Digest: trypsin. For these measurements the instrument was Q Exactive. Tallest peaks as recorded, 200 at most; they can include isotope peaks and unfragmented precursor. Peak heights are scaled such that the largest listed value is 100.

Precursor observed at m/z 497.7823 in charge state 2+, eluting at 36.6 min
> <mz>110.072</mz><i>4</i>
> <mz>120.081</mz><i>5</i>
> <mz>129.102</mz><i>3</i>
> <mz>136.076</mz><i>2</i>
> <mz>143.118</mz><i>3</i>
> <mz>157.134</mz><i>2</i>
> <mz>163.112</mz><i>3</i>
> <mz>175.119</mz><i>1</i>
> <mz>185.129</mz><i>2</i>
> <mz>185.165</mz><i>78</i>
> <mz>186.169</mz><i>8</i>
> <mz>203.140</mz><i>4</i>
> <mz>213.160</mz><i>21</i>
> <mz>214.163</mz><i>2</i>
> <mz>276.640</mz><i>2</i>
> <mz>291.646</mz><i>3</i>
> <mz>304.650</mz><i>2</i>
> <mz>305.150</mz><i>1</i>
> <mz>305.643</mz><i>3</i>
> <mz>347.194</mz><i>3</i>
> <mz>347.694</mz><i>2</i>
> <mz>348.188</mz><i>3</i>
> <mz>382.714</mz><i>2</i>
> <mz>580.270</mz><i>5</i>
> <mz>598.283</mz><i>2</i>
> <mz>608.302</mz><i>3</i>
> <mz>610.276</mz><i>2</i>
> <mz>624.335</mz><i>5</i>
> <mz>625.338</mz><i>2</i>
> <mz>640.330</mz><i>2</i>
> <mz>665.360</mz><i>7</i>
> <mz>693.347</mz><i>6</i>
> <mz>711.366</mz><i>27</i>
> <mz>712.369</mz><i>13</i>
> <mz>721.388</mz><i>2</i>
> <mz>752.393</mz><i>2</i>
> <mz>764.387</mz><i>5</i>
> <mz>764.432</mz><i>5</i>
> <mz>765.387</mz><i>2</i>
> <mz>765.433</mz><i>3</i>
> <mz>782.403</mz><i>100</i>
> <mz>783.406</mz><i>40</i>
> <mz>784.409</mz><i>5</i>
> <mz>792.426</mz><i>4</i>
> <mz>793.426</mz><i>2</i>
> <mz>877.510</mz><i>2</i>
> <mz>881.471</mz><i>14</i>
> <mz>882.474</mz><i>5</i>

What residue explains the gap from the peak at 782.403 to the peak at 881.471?
Observed 99.068, residue mass 99.068, matched to valine (V).

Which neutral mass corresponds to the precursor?
(m/z − 1.00728) × 2 = 993.550 Da.

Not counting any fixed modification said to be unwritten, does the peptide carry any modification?
Nope.

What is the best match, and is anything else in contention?
- LVAHRDQR | 90%

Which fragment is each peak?
782.403 = y6, 185.165 = a2, 783.406 = y6 isotope, 711.366 = y5, 213.160 = b2, 881.471 = y7, 712.369 = y5 isotope, 186.169 = a2 isotope, 882.474 = y7 isotope, 764.387 = y6-H2O, 784.409 = y6 2nd isotope, 110.072 = H immonium, 214.163 = b2 isotope, 765.387 = y6-H2O isotope, 175.119 = y1

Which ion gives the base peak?
The peak at m/z 782.403 is the ion y6, which here means the last 6 residues (AHRDQR), charge 1+.

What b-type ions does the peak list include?
b2.

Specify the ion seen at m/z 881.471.
m/z 881.471 represents y7, namely the last 7 residues (VAHRDQR), charge 1+.